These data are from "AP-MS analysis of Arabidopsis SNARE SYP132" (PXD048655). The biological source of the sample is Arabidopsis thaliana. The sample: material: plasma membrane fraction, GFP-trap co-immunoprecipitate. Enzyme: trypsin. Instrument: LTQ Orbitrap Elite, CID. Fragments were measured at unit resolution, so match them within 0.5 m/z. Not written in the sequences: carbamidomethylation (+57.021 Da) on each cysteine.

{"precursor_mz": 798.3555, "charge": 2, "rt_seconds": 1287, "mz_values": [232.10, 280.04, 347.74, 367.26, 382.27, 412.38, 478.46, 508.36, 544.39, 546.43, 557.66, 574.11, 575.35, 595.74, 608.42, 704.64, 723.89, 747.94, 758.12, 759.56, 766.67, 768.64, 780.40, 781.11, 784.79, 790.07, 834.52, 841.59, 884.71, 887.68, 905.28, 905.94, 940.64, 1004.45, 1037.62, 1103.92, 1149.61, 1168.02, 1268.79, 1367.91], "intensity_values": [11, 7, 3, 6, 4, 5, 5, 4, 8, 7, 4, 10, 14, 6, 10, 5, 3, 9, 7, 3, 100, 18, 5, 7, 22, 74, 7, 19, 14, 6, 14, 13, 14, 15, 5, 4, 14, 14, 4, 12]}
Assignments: {"y2": 232.10, "y6": 608.42, "y7": 768.64, "y8": 905.28, "y9": 1004.45, "y11": 1268.79, "y12": 1367.91, "y10-H2O": 1149.61, "b5-NH3": 412.38, "b6-H2O": 574.11, "b6-NH3": 575.35}
Interpretation: NGGVTYVHCTAGM[Oxidation]GR
P(correct): 99%
Not ruled out: none
Chemical formula: C64H102N22O22S2 | Precursor mass error: -1.0 ppm | Matched intensity: 25% | Backbone bonds with an ion: 7 of 14 | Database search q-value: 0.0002 | Neutral mass: 1594.696 Da